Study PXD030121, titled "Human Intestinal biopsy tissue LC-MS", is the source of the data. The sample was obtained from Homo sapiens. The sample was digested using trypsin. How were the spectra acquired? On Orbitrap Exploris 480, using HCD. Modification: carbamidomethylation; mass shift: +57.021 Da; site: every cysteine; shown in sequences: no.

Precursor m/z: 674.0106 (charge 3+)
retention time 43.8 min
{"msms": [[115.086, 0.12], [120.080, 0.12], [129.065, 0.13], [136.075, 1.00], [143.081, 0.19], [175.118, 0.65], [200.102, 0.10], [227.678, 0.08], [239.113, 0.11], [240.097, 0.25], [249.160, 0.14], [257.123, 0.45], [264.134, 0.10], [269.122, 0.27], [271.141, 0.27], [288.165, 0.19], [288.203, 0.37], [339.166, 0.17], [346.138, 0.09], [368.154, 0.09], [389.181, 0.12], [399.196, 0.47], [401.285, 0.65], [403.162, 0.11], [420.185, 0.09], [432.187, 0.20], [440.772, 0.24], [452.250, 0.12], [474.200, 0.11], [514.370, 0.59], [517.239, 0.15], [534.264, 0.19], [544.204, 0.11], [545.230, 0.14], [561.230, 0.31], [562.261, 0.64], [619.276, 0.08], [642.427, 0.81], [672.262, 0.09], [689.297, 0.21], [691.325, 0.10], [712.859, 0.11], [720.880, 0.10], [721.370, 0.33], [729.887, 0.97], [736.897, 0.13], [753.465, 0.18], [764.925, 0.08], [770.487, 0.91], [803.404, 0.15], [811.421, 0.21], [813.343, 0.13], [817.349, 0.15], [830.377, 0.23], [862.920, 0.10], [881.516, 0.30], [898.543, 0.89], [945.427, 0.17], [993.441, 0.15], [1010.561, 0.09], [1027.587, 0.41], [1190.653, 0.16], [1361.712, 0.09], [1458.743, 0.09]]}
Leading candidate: AAQQYPGNYEQQQILIR, 0.99
Mods: none; Error: -3.7 ppm; Intensity explained: 78%; Cleavages seen: 14 of 16; Taxon: Homo sapiens; Precursor neutral mass: 2019.010 Da; Stretches of unproven order: G7-N8
Peak identities:
| m/z | ion |
|---|---|
| 175.118 | y1 |
| 288.203 | y2 |
| 401.285 | y3 |
| 514.370 | y4 |
| 642.427 | y5 |
| 770.487 | y6 |
| 898.543 | y7 |
| 1027.587 | y8 |
| 1190.653 | y9 |
| 1361.712 | y11 |
| 729.887 | y12²⁺ |
| 811.421 | y13²⁺ |
| 143.081 | b2 |
| 271.141 | b3 |
| 399.196 | b4 |
| 562.261 | b5 |
| 830.377 | b8 |
| 993.441 | b9 |
| 753.465 | y6-NH3 |
| 881.516 | y7-NH3 |
| 1010.561 | y8-NH3 |
| 720.880 | y12-H2O²⁺ |
| 721.370 | y12-NH3²⁺ |
| 545.230 | b5-NH3 |
| 813.343 | b8-NH3 |
| 115.086 | a2 |
| 534.264 | a5 |
| 200.102 | internal-AQ |
| 257.123 | internal-QQ |
| 269.122 | internal-PGN |
| 389.181 | internal-QYP |
| 420.185 | internal-QQY |
| 432.187 | internal-YPGN |
| 517.239 | internal-QQYP |
| 561.230 | internal-PGNYE |
| 136.075 | Y immonium |